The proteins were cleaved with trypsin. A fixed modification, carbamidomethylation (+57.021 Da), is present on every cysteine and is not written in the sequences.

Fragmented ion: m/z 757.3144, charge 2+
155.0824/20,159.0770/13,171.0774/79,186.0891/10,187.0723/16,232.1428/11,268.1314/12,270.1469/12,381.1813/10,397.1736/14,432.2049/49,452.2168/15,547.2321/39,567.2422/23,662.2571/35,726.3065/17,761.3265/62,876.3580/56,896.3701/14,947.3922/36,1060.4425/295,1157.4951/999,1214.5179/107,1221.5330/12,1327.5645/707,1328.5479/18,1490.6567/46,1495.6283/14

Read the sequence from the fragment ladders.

The precursor, m/z 757.3144 with charge state 2+, has neutral mass 1512.614 Da.

Take water plus a proton (19.018) as the start and read the y series from the C-terminus:
y 432.2049: +413.1871 = a stretch of undetermined residues
y 547.2321: +115.0272 = D
y 662.2571: +115.0250 = D
y 761.3265: +99.0694 = V
y 876.3580: +115.0315 = D
y 947.3922: +71.0342 = A
y 1060.4425: +113.0503 = P(+15.99)
y 1157.4951: +97.0526 = P
y 1214.5179: +57.0228 = G
y 1327.5645: +113.0466 = P(+15.99)
What remains between the final y ion and the whole peptide (MH+)? 186.06 = a gap that could be A + D, or E + G

b ions, from the N-terminus, starting at a proton (1.007):
b 187.0723: +186.0650 = a gap that could be W, or A + D, or E + G
b 567.2422: +380.1699 = a stretch of undetermined residues

These singly charged ions give only part of the sequence: {186.0650}P[+15.9949]GPP[+15.9949]ADVDD{413.1871}.

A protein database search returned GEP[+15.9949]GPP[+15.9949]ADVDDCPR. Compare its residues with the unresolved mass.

GE weighs 186.064, for the gap of 186.0650.
C[+57.0215]PR weighs 413.185, for the gap of 413.1871.
Total: 1512.615 Da calculated, 1512.614 Da from the precursor.

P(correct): 0.90
What each peak is:
- y3+, 432.20
- y4+, 547.23
- y5+, 662.26
- y6+, 761.33
- y7+, 876.36
- y8+, 947.39
- y9+, 1060.44
- y10+, 1157.50
- y11+, 1214.52
- y12+, 1327.56
- b2+, 187.07
- b6+, 567.24
- a2+, 159.08
- internal GP, 155.08
- internal P[+15.9949]G, 171.08
- internal P[+15.9949]GP, 268.13
- internal P[+15.9949]GPP[+15.9949], 381.18
- internal EP[+15.9949]GP, 397.17
- internal P[+15.9949]GPP[+15.9949]A, 452.22